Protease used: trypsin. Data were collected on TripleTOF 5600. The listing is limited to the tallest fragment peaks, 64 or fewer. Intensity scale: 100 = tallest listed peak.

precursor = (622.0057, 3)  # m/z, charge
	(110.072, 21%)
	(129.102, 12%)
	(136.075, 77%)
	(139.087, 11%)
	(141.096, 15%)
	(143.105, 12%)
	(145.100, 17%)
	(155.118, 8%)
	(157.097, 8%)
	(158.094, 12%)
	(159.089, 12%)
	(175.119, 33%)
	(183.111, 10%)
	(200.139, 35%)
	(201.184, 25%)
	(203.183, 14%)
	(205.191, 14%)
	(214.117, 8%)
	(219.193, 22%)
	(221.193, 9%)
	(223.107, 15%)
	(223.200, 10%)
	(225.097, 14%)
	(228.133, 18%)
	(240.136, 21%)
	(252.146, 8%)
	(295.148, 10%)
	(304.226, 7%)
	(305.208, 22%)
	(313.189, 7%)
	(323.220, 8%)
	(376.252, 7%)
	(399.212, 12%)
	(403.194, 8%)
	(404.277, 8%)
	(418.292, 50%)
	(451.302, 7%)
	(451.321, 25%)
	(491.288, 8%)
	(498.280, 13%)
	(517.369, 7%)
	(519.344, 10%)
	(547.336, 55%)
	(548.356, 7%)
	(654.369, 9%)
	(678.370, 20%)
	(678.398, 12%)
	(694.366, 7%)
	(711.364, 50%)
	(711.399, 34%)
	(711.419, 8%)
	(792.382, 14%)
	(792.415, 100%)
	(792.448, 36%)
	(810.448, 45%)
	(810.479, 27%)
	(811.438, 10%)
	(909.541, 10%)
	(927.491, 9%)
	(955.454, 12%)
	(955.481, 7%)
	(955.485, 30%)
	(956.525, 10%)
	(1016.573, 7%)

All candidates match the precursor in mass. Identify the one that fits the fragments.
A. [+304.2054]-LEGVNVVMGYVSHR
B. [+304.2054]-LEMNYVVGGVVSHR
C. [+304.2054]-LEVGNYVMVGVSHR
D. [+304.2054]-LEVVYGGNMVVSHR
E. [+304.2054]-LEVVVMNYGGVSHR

Answer: B

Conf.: confident
What each peak is:
| m/z | ion |
|---|---|
| 110.072 | immonium H |
| 129.102 | internal VG-CO |
| 136.075 | immonium Y |
| 157.097 | internal VG |
| 158.094 | y1-NH3+ |
| 175.119 | y1+ |
| 214.117 | internal VGG |
| 225.097 | internal SH |
| 295.148 | y2-NH3+ |
| 313.189 | internal VVGG |
| 399.212 | y3+ |
| 418.292 | b1+ |
| 498.280 | y4+ |
| 519.344 | a2+ |
| 547.336 | b2+ |
| 654.369 | y6+ |
| 678.370 | b3+ |
| 694.366 | y7-NH3+ |
| 711.399 | y7+ |
| 792.415 | b4+ |
| 792.448 | y8-H2O+ |
| 810.448 | y8+ |
| 909.541 | y9+ |
| 927.491 | a5+ |
| 955.485 | b5+ |